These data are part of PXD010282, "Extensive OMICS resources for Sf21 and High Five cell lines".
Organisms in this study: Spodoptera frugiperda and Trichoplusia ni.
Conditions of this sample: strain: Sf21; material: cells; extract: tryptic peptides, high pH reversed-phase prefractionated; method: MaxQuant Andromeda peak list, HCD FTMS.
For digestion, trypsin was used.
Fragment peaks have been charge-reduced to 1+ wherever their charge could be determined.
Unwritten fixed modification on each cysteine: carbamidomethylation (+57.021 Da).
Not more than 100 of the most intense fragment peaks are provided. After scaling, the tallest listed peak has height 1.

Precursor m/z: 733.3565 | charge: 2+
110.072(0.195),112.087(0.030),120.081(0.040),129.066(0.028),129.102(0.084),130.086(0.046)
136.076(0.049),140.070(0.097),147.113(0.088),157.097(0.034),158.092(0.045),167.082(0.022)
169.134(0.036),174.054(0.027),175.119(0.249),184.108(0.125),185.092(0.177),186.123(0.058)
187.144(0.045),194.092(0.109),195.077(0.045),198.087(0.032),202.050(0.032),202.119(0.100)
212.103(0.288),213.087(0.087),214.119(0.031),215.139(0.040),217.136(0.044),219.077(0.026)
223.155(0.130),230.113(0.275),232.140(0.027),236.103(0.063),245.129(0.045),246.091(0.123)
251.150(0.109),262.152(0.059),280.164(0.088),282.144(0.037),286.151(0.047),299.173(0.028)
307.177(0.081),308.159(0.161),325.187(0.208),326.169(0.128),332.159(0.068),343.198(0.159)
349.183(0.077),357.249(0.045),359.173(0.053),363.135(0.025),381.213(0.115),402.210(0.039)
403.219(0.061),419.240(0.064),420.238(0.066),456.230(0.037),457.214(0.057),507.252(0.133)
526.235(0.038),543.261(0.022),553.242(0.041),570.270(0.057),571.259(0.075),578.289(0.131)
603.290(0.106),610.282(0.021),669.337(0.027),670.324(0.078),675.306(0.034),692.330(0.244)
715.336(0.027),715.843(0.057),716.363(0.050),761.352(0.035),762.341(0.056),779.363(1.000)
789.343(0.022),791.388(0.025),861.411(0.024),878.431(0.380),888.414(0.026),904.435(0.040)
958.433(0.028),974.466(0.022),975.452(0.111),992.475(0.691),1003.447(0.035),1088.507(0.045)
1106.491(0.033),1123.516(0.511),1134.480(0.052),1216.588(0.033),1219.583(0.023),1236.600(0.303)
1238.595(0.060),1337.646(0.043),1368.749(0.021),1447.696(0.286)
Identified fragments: 175.12 (y1) | 262.15 (y2) | 349.18 (y3) | 507.25 (y5) | 578.29 (y6) | 692.33 (y7) | 779.36 (y8) | 878.43 (y9) | 992.48 (y10) | 1123.52 (y11) | 1236.60 (y12) | 1337.65 (y13) | 230.11 (b2) | 343.20 (b3) | 158.09 (y1-NH3) | 332.16 (y3-NH3) | 402.21 (y4-H2O) | 675.31 (y7-NH3) | 761.35 (y8-H2O) | 762.34 (y8-NH3) | 861.41 (y9-NH3) | 974.47 (y10-H2O) | 975.45 (y10-NH3) | 1106.49 (y11-NH3) | 1219.58 (y12-NH3) | 212.10 (b2-H2O) | 213.09 (b2-NH3) | 325.19 (b3-H2O) | 326.17 (b3-NH3) | 456.23 (b4-H2O) | 457.21 (b4-NH3) | 570.27 (b5-H2O) | 571.26 (b5-NH3) | 670.32 (b6-NH3) | 202.12 (a2) | 186.12 (NV-CO internal) | 187.14 (TL-CO internal) | 214.12 (NV internal) | 215.14 (TL internal) | 246.09 (MN internal) | 359.17 (LMN internal) | 112.09 (Imm-R-NH3)
First choice: QTLMNVSNASASSR
Probability: 99%
Molecular formula: C57H100N20O23S; Monoisotopic mass: 1464.6991 Da; Precursor mass error: -0.4 ppm; Explained intensity: 63%; Bond coverage: 12 of 13; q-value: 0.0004; Measured neutral mass: 1464.698 Da; Stretches of unproven order: S10-A11